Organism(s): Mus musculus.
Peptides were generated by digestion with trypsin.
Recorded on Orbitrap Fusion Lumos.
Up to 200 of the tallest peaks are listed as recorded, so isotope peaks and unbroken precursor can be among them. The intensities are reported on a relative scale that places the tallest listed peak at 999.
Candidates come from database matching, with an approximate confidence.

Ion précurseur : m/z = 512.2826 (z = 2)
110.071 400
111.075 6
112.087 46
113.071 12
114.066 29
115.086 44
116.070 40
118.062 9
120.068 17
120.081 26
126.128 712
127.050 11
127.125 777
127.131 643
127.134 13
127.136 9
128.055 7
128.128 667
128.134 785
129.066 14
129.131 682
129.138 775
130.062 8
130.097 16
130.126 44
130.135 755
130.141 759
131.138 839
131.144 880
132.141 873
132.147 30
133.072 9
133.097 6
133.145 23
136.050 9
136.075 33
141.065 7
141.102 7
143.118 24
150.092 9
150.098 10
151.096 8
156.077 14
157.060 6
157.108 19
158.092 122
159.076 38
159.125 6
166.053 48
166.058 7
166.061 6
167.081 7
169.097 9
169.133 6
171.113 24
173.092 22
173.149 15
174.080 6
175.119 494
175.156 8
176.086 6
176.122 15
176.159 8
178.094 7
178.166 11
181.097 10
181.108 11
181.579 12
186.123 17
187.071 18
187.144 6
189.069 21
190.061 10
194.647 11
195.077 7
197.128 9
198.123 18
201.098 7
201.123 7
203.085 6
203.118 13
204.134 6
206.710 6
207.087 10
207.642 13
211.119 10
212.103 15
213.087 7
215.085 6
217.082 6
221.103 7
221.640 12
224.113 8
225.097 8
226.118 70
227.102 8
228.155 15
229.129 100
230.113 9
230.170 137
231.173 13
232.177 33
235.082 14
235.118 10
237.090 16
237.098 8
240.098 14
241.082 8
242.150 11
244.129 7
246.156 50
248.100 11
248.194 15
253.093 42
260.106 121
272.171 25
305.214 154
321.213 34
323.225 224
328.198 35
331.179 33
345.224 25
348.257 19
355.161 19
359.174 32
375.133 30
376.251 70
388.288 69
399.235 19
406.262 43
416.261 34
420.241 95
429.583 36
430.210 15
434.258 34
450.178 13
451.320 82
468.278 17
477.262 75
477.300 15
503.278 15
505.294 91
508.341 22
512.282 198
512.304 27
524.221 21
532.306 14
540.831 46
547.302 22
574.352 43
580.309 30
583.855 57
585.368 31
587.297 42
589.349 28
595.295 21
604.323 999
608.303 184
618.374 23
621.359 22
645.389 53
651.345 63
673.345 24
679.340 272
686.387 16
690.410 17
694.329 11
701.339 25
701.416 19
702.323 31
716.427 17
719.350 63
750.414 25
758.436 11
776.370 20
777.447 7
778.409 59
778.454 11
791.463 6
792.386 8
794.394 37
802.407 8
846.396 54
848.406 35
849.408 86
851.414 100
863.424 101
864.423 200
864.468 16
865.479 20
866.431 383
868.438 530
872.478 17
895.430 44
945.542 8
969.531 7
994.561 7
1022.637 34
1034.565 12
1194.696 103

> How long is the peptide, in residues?
7 amino acid residues.

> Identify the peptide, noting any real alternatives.
(+304.21)-N(+0.98)GMAVAR
Confidence: near certain, 99%

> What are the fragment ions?
m/z 604.323: y(6)
m/z 131.144: tag reporter
m/z 132.141: tag reporter
m/z 131.138: tag reporter
m/z 128.134: tag reporter
m/z 127.125: tag reporter
m/z 129.138: tag reporter
m/z 130.141: tag reporter
m/z 130.135: tag reporter
m/z 126.128: tag reporter
m/z 129.131: tag reporter
m/z 128.128: tag reporter
m/z 127.131: tag reporter
m/z 175.119: y(1)
m/z 679.340: b(4)
m/z 512.282: parent²⁺
m/z 608.303: b(3)
m/z 305.214: cleaved tag
m/z 158.092: y(1)-NH3
m/z 260.106: GMA internal
m/z 229.129: y(2)-NH3
m/z 420.241: b(1)
m/z 477.262: b(2)
m/z 651.345: a(4)
m/z 778.409: b(5)
m/z 246.156: y(2)
m/z 112.087: R-NH3 immonium
m/z 587.297: y(6)-NH3
m/z 328.198: y(3)-NH3
m/z 416.261: y(4)
m/z 359.174: GMAV internal
m/z 580.309: a(3)
m/z 132.147: tag reporter
m/z 750.414: a(5)
m/z 345.224: y(3)
m/z 133.145: tag reporter
m/z 547.302: y(5)
m/z 157.108: y(1)-H2O
m/z 399.235: y(4)-NH3
m/z 176.122: y(1) iso1
m/z 503.278: parent-H2O²⁺
m/z 127.134: tag reporter
m/z 242.150: AVA internal
m/z 127.136: tag reporter

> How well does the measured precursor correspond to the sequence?
The mass error is +0.3 ppm, as the calculated m/z is 512.2825.

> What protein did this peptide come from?
Cystathionine gamma-lyase (Cth, Q8VCN5), residues 271 to 277.